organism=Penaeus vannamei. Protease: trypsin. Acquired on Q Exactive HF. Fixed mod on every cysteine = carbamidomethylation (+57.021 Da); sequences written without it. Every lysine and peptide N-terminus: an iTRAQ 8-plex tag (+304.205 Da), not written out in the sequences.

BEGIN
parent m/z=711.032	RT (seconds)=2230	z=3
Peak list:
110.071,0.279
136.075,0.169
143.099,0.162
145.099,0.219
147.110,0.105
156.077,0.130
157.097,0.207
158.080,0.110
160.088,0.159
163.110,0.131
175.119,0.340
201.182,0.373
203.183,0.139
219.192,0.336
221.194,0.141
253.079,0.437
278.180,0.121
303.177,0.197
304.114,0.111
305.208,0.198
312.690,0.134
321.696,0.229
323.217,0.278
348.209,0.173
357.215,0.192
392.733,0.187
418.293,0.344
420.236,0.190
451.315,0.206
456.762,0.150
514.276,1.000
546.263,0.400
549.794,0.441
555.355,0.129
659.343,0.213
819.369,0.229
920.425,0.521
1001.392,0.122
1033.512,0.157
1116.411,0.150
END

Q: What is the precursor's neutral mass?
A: Computed: 2130.074 Da. Method: (m/z − 1.00728) × 3.

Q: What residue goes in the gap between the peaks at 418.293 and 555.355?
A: For a gap of 137.062, the match is histidine (H), with residue mass 137.059.

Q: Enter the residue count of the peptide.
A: Its length is 17 residues.

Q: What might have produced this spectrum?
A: LHSAAQDAITCIGGEQR - 0.99

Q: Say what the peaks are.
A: [(514.28, "b7²⁺"), (920.43, "y8"), (549.79, "b8²⁺"), (546.26, "y5"), (418.29, "b1"), (175.12, "y1"), (110.07, "imm. H"), (321.70, "b3²⁺"), (819.37, "y7"), (659.34, "y6"), (303.18, "y2"), (357.22, "b4²⁺"), (392.73, "b5²⁺"), (348.21, "b4-H2O²⁺"), (1033.51, "y9"), (456.76, "b6²⁺"), (312.69, "b3-H2O²⁺"), (555.36, "b2"), (278.18, "b2²⁺")]

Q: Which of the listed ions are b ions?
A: b1, b2, b3, b4, b5, b6, b7 and b8.